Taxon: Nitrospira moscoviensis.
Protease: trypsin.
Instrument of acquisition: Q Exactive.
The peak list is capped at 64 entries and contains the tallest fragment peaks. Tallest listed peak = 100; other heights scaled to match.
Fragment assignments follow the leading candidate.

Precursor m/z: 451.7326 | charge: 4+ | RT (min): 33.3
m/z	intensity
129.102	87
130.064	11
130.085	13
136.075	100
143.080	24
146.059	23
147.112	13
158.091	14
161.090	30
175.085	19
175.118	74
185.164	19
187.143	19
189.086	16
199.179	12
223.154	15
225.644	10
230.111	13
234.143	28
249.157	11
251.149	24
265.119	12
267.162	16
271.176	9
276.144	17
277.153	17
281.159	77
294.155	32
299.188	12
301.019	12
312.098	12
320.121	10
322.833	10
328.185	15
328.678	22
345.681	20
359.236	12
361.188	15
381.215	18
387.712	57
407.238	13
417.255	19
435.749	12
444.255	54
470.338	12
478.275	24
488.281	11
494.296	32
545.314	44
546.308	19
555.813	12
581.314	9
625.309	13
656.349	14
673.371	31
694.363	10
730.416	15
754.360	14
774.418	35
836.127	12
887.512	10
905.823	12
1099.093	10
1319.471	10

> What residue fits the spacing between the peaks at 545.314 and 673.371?
With a residue mass of 128.059, glutamine (Q) matches the gap of 128.057.

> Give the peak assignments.
immonium Y at 136.075 | a(2) at 129.102 | y(1) at 175.118 | y(6)^2+ at 387.712 | y(7)^2+ at 444.255 | y(4) at 545.314 | y(6) at 774.418 | b(3) at 294.155 | y(5) at 673.371 | int(HL) at 251.149 | b(5) at 478.275 | y(5)-17^2+ at 328.678 | y(3) at 417.255 | b(3)-18 at 276.144 | int(YL) at 277.153 | int(HL-28) at 223.154 | y(1)-17 at 158.091 | y(5)-17 at 656.349 | int(TQ) at 230.111 | b(6) at 625.309 | b(4) at 407.238 | int(YL-28) at 249.157

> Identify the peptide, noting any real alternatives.
1. GVHLAM[Oxidation]EYLTQQNKR - 0.99

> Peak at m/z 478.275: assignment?
The ion b(5) gives the peak at m/z 478.275; it corresponds to the first 5 residues (GVHLA), charge 1+.

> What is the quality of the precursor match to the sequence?
m/z (calc) = 451.7347; error = -4.7 ppm.